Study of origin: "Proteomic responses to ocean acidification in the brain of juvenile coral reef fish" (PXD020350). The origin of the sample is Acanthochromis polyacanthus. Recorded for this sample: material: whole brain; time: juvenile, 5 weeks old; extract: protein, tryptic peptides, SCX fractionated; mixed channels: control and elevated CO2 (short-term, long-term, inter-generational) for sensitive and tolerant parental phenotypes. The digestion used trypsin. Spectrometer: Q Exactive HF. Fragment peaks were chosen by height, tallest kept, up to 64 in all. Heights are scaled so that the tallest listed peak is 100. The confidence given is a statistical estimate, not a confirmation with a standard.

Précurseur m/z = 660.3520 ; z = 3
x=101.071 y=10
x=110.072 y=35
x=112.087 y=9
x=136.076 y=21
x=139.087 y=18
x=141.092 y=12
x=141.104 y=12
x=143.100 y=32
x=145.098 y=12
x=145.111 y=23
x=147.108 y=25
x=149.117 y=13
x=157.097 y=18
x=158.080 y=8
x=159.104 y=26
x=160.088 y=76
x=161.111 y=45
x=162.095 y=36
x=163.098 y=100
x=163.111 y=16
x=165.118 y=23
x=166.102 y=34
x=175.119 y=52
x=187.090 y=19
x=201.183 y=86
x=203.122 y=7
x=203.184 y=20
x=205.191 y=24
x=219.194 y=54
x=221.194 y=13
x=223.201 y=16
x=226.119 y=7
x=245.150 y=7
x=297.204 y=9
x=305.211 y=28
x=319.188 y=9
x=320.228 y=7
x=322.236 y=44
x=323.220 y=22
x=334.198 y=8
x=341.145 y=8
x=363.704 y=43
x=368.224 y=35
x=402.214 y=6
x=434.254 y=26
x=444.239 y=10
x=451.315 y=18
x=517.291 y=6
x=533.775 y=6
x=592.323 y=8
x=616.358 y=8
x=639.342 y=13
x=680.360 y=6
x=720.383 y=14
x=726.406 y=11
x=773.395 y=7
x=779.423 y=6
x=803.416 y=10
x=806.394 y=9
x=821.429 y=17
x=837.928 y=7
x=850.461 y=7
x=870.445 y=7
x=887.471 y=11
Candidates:
- [iTRAQ8plex]-ESAQTLASPTAETGRR (fairly high)
Mods: an iTRAQ 8-plex tag on the N-terminus; Molecular formula: C74[13C]7H139N26[15N]O30; Calculated mass: 1978.0386 Da; Precursor mass error: -2.3 ppm; Explained intensity: 16%; Bond coverage: 7 of 15; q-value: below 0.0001; Protein: Methyl-CpG-binding protein 2 (A0A3Q1G1X5); Protein's organism: Acanthochromis polyacanthus
Peak assignments: 101.07 is immonium Q, 112.09 is immonium R-NH3, 175.12 is y1, 245.15 is y4++, 305.21 is intact tag, 434.25 is b1, 444.24 is y8++, 592.32 is b3, 720.38 is b4, 773.40 is y15++, 803.42 is b5-H2O, 821.43 is b5, 870.45 is y8-NH3, 887.47 is y8